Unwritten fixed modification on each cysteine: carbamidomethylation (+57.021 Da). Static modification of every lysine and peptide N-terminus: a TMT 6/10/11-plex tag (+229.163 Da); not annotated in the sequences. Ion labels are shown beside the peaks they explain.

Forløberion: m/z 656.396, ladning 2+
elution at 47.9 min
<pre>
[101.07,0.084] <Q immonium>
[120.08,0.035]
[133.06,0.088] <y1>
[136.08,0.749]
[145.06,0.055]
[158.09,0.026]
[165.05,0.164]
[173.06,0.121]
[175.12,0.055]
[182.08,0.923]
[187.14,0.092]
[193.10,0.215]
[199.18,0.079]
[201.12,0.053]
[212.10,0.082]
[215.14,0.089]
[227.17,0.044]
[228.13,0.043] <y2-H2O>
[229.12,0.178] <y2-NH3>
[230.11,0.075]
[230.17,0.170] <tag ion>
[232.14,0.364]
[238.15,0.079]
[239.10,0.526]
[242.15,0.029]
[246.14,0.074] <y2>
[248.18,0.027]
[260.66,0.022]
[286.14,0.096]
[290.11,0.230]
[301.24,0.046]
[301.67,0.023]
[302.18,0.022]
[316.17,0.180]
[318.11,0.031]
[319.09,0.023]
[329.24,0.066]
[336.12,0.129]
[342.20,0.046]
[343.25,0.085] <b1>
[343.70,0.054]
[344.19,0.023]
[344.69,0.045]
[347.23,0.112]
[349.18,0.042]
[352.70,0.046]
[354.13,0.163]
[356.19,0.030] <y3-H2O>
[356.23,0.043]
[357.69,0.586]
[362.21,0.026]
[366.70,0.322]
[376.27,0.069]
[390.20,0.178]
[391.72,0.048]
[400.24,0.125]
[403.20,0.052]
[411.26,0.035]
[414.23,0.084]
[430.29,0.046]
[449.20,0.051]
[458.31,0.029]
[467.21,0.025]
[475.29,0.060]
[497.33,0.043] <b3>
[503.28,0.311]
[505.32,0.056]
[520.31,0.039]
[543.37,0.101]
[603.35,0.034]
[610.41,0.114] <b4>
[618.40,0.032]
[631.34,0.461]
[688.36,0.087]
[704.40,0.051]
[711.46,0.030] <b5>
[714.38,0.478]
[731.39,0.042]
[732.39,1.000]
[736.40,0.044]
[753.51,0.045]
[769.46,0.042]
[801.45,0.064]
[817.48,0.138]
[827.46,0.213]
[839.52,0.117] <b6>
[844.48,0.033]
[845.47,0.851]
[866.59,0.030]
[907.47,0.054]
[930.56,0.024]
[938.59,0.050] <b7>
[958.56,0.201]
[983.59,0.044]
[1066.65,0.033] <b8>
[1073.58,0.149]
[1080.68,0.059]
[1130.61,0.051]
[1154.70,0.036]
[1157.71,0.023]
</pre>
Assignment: LPGITQVQLN
How sure: good
Lower-ranked matches: n/a
PTMs: only the fixed ones
Formula: C56[13C]4H103N14[15N]O17
Neutral mass: 1310.777 Da
Residues whose order the peaks leave open: P2-G3

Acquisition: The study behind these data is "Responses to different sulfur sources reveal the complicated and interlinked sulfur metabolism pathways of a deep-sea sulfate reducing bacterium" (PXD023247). Species: Oceanidesulfovibrio marinus. Conditions of this sample: run type: fraction series; strain: CS1; material: cells. Protease for the digest: trypsin. MS/MS on Q Exactive Plus, fragmentation by HCD.